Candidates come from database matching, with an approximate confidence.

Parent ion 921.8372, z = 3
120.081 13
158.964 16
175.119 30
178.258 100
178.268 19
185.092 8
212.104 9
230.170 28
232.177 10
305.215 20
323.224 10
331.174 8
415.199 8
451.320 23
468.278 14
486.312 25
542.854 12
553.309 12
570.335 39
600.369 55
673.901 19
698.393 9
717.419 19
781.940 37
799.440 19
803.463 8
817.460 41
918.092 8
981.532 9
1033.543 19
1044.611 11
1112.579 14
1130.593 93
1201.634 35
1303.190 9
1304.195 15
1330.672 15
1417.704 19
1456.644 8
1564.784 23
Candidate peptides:
  (+304.21)-YK(+304.21)ALDFSEAPSFTQPLANR (firm, 99%)
Elemental formula: C114[13C]14H197N27[15N]4O36; Share of listed intensity explained: 66%; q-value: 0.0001; Source protein: Myosin-binding protein C, cardiac-type (Mybpc3, O70468); Measured neutral mass: 2762.490 Da; Order taken from the database: K2-A3, S11-F12, P15-N18
Fragment annotation: 1130.593 -> y10 | 600.369 -> b5++ | 817.460 -> b9++ | 570.335 -> y5 | 781.940 -> b8++ | 1201.634 -> y11 | 175.119 -> y1 | 486.312 -> b3++ | 1564.784 -> y14 | 305.215 -> whole tag | 799.440 -> y7 | 1033.543 -> y9 | 1417.704 -> y13 | 717.419 -> b7++ | 673.901 -> b6++ | 1330.672 -> y12 | 468.278 -> b1 | 1112.579 -> y10-H2O | 120.081 -> immonium F | 553.309 -> y5-NH3 | 542.854 -> b4++ | 698.393 -> y6 | 185.092 -> PS internal

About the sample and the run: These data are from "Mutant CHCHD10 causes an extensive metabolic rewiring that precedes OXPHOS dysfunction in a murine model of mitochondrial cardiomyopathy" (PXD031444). Sample source (organism): Mus musculus. Conditions of this sample: material: heart. Proteins were cut into peptides with trypsin. Instrument used: Orbitrap Fusion Lumos. Fragmentation used: HCD.